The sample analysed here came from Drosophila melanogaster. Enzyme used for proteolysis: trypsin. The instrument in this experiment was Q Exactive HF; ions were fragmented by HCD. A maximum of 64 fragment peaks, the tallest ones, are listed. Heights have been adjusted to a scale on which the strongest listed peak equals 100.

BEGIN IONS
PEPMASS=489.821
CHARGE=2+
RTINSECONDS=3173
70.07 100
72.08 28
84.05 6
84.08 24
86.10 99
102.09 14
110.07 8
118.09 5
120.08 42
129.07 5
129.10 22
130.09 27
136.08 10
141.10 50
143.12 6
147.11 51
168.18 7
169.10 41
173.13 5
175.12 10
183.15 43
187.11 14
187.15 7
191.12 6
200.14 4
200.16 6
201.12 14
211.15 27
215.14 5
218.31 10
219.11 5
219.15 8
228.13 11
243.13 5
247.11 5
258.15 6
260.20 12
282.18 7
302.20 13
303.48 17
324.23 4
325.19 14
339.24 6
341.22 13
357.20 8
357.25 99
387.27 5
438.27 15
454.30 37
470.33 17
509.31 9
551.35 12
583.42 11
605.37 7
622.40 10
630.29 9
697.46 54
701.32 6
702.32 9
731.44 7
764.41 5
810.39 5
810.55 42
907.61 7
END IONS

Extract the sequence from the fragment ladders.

The 2+ precursor ion, m/z 489.821, has neutral mass 977.627 Da.

y-ion series, C-terminus onward, starting at 19.018 (water plus a proton):
y1 147.11: +128.09 = K
y2 260.20: +113.09 = L/I
y3 357.25: +97.05 = P
y4 470.33: +113.08 = L/I
y5 583.42: +113.09 = L/I
y6 697.46: +114.04 = N
y7 810.55: +113.09 = L/I
From the last y ion up to MH+: 168.08 = a gap that may be A + P (this step gives no order)

b ions in order from the N-terminus, measured from a proton (1.007):
b2 169.10: +168.09 = a gap that may be A + P (this step gives no order)
b3 282.18: +113.08 = L/I
b5 509.31: +227.13 = a gap that may be A + R, or L/I + N, or Q + V (this step gives no order)
b6 622.40: +113.09 = L/I
Last b ion to MH+ minus water: 338.22 = an unassigned stretch

Putting the steps together: [gap 168.09]LNLLPLK. This is not a full sequence. I and L are not distinguished.

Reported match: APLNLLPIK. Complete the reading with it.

- AP: calculated 168.090, observed 168.09
Its calculated mass is 977.627 Da, and the precursor gives 977.627.

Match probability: 0.99
Fragment ions: 147.11 y1; 260.20 y2; 357.25 y3; 470.33 y4; 583.42 y5; 697.46 y6; 810.55 y7; 454.30 y8++; 169.10 b2; 282.18 b3; 509.31 b5; 622.40 b6; 129.10 y1-H2O; 130.09 y1-NH3; 339.24 y3-H2O; 605.37 b6-NH3; 141.10 a2; 183.15 internal PL-CO; 200.14 internal LN-CO; 211.15 internal PL; 228.13 internal LN; 324.23 internal LLP; 325.19 internal PLN; 341.22 internal LNL; 438.27 internal PLNL; 551.35 internal PLNLL; 70.07 imm P; 84.08 imm K-NH3; 86.10 imm L/I